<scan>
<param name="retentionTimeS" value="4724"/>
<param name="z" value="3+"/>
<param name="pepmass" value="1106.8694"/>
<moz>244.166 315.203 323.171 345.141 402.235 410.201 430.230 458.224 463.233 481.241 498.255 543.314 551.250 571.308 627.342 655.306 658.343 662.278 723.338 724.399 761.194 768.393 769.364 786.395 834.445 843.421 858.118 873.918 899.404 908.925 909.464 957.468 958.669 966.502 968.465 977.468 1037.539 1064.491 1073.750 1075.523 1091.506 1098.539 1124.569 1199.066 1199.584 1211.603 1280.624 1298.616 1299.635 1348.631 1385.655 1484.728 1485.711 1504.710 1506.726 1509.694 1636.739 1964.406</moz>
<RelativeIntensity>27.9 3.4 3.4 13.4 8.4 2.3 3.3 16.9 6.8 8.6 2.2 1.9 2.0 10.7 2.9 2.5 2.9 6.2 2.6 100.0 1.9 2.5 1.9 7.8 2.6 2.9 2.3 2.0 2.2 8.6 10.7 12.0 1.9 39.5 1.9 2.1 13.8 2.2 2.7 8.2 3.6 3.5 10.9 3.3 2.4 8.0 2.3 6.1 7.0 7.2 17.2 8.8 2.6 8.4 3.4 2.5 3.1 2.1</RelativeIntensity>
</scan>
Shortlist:
- SQEILSQGNPFM[Oxidation]GVSATAVSSSSAGGQPPQSAPK | 99%
Modifications: oxidation on M12 | Formula: C139H224N40O52S | Theoretical neutral mass: 3317.5834 Da | Precursor mass error: +0.9 ppm | Measured neutral mass: 3317.586 Da | Order not shown by the fragments: S1-E3, P10-M12, G13-V14, S15-A18, G25-Q27, P29-Q30, P33-K34
Explained peaks:
* 244.166 = y2+
* 315.203 = y3+
* 323.171 = internal-QPP
* 345.141 = b3+
* 402.235 = y4+
* 410.201 = internal-PPQS
* 430.230 = a4+
* 458.224 = b4+
* 481.241 = internal-PPQSA
* 543.314 = a5+
* 571.308 = b5+
* 627.342 = y6+
* 658.343 = b6+
* 724.399 = y7+
* 768.393 = b7-H2O+
* 769.364 = b7-NH3+
* 786.395 = b7+
* 834.445 = y8-H2O+
* 843.421 = b8+
* 957.468 = b9+
* 966.502 = y10+
* 977.468 = y22-NH3++
* 1037.539 = y11+
* 1124.569 = y12+
* 1211.603 = y13+
* 1280.624 = y14-H2O+
* 1348.631 = b12+
* 1385.655 = y15+
* 1484.728 = y16+
* 1504.710 = b14+

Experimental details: Species of origin: Homo sapiens. The sample: strain: U2OS; treatment: hydroxyurea; time: 2 h; extract: His10-SUMO-2 conjugate purification (denaturing). For digestion, trypsin was used. Fragmentation was done with HCD.